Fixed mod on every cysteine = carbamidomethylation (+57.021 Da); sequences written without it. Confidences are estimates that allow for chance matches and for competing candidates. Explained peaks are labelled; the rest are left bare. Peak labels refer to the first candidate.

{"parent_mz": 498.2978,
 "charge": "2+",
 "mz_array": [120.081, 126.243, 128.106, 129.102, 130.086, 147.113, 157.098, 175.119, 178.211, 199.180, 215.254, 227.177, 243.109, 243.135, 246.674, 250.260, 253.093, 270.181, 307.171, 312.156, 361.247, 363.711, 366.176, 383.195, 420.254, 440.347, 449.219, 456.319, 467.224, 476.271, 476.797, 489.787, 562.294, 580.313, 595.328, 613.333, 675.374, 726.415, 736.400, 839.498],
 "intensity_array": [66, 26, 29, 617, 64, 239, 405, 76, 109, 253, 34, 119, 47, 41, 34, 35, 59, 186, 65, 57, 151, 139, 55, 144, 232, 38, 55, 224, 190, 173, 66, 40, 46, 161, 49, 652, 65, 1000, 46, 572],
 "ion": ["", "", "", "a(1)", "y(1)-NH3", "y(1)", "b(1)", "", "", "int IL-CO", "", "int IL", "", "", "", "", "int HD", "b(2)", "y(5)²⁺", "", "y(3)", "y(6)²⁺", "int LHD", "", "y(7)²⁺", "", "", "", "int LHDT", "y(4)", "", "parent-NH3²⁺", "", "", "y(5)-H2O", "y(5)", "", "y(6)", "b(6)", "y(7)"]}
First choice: [Carbamyl]-IILHDTIK (prob. 85%)
Theoretical neutral mass: 994.5811 Da | Intensity explained: 80% | Cleavages seen: 7 of 7 | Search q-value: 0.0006 | Neutral mass: 994.581 Da | Residues the ladder does not order: none

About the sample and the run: Organisms in this study: Spodoptera frugiperda and Trichoplusia ni. The sample: strain: High Five; material: cells; extract: tryptic peptides, high pH reversed-phase prefractionated; method: MaxQuant Andromeda peak list, HCD FTMS. Digestion protease: trypsin. Fragment m/z values are singly charged equivalents where a charge could be assigned, and as recorded otherwise.